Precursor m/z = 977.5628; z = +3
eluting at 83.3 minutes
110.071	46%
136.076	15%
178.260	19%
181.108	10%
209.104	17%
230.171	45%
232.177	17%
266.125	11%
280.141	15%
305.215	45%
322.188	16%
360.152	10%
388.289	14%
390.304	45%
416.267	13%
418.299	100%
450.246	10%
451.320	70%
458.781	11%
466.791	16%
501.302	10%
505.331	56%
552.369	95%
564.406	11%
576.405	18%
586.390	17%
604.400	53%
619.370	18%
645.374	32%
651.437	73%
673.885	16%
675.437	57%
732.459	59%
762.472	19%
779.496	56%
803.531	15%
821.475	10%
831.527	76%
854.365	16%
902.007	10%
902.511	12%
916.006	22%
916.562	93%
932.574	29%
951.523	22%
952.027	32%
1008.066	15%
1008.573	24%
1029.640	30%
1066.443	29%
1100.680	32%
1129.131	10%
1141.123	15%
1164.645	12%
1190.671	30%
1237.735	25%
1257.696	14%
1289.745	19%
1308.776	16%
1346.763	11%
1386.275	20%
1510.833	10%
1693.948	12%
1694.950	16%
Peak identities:
imm. H 110.071
imm. Y 136.076
AH-CO internal 181.108
AH internal 209.104
HQ internal 266.125
AHA internal 280.141
whole tag 305.215
LAH internal 322.188
TSGN internal 360.152
a1 390.304
b1 418.299
AIHQ internal 450.246
y1 451.320
y5 2+ 458.781
b2 505.331
y2 552.369
a3 576.405
b3-H2O 586.390
b3 604.400
y8 2+ 619.370
y3 651.437
b4 675.437
b5 732.459
y4-NH3 762.472
y4 779.496
a6 803.531
y12 2+ 821.475
b6 831.527
b16 2+ 916.006
y5 916.562
b7 932.574
b17 2+ 951.523
b17 2+ M+1 952.027
b18 2+ 1008.066
b18 2+ M+1 1008.573
y6 1029.640
y7 1100.680
b10 1190.671
y8 1237.735
b11 1289.745
y9 1308.776
b12 1346.763
b15 1693.948
b15 M+1 1694.950
Candidate sequences:
  (tmtpro)-ISVAGVTSGNVGYLAHAIHQVTK(tmtpro) (99%)
Modifications: a TMTpro tag on the N-terminus and a TMTpro tag on K23
Chemical formula: C119[13C]14H218N32[15N]4O37
Monoisotopic mass: 2929.6635 Da
Precursor error: +1.1 ppm
Share of listed intensity explained: 81%
Bonds covered: 19 of 22
From protein: Aspartate aminotransferase, mitochondrial (Got2, P05202)
Protein's organism: Mus musculus
Neutral mass: 2929.667 Da
Order not fixed by the main ion series: S8-N10, Y13-L14

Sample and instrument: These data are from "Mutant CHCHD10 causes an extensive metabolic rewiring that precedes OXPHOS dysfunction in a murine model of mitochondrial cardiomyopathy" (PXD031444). Source organism: Mus musculus. Recorded for this sample: material: heart. Peptides were produced with trypsin as the protease. Mass spectrometer Orbitrap Fusion Lumos, fragmentation HCD.